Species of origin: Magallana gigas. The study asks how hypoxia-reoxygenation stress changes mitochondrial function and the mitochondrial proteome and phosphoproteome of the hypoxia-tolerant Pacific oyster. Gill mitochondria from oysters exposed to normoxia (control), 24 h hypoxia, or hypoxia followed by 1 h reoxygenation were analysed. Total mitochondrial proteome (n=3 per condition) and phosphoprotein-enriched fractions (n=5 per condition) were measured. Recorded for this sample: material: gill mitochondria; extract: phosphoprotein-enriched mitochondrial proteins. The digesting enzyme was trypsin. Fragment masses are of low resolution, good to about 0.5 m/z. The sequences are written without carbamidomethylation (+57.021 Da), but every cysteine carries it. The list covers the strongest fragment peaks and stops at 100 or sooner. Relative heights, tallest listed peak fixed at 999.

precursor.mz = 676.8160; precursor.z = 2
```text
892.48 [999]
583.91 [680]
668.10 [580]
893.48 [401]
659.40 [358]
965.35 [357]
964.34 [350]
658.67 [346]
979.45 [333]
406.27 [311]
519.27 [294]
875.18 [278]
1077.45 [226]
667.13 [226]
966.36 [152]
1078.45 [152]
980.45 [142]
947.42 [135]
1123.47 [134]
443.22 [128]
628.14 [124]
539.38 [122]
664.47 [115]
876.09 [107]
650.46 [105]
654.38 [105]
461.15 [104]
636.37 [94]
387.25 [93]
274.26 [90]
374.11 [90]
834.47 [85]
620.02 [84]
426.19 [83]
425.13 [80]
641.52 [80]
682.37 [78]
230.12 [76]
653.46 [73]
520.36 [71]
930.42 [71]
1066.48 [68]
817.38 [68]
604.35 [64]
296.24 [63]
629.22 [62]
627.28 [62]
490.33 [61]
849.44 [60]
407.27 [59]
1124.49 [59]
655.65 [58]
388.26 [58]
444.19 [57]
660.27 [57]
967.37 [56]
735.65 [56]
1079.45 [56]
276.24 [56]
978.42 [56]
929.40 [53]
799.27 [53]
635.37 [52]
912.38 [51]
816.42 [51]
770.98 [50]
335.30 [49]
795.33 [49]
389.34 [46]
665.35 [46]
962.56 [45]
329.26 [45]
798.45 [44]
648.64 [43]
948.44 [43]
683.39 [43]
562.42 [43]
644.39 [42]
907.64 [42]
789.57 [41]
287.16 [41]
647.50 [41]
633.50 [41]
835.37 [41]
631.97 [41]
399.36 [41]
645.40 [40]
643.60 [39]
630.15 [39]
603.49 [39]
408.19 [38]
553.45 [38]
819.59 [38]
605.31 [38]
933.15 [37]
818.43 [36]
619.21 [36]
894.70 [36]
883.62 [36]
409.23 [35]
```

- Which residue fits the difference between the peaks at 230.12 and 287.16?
  The step is 57.04; glycine (G) has residue mass 57.02 and matches it.

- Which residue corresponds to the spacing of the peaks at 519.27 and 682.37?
  The gap is 163.10, which matches tyrosine (Y), residue mass 163.06.

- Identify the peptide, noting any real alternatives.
  NDGSSPLYIACR
Confidence: 0.99

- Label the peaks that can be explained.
  406.27: y3
519.27: y4
682.37: y5
795.33: y6
892.48: y7
979.45: y8
1066.48: y9
1123.47: y10
620.02: y11(2+)
230.12: b2
287.16: b3
374.11: b4
461.15: b5
834.47: b8
947.42: b9
443.22: b5-18
816.42: b8-18
817.38: b8-17
929.40: b9-18
930.42: b9-17
668.10: prec-18(2+)
407.27: y3 iso1
520.36: y4 iso1
683.39: y5 iso1
818.43: b8-17 iso1
835.37: b8 iso1
893.48: y7 iso1
948.44: b9 iso1
980.45: y8 iso1
1124.49: y10 iso1